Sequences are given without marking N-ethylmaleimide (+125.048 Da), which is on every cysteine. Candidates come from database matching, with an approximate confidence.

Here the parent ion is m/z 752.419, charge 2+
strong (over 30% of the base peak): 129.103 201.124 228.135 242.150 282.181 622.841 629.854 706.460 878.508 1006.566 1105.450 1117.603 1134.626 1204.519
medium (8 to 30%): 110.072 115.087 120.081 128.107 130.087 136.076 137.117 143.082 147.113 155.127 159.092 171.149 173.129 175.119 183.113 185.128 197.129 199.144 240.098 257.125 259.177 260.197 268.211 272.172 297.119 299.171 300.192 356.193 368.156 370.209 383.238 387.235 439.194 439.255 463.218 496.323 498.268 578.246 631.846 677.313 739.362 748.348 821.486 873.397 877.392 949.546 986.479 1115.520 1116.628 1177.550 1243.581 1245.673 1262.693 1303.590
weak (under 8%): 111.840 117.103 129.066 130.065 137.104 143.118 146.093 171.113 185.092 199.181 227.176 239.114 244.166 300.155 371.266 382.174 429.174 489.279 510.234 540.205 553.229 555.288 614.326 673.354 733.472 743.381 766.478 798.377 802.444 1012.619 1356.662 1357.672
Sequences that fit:
1. AAVQQGAGDPLLDLK[Label:13C(6)15N(2)]: 99%
Modifications: a heavy SILAC label on K15; Formula: C59[13C]6H110N16[15N]2O22; Bond coverage: 12 of 14; From protein: General transcription factor IIH subunit 1 (Tfb1, Q960E8); Protein positions: 256-270; Organism: Drosophila melanogaster; Precursor neutral mass: 1502.823 Da; Order taken from the database: P10-L11
Labelled peaks:
1006.566 → y10
706.460 → y6
878.508 → y8
622.841 → y12-H2O²⁺
1117.603 → y11-NH3
242.150 → b3
1134.626 → y11
268.211 → y2
370.209 → b4
383.238 → y3
949.546 → y9
257.125 → int QGA
137.117 → y1-H2O
155.127 → y1
143.082 → b2
498.268 → b5
496.323 → y4
356.193 → int VQQ
439.255 → int DPLL
821.486 → y7
631.846 → y12²⁺
299.171 → int AVQ
1262.693 → y12
115.087 → a2
555.288 → b6
798.377 → b9

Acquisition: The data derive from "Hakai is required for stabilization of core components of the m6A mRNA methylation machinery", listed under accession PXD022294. Derived from Drosophila melanogaster. Recorded for this sample: strain: S2R+; material: cells; silac mix: Hakai knockdown (heavy) vs lacZ control knockdown (light), forward. Digestion: trypsin. The spectra come from Q Exactive Plus, and fragmentation was by HCD.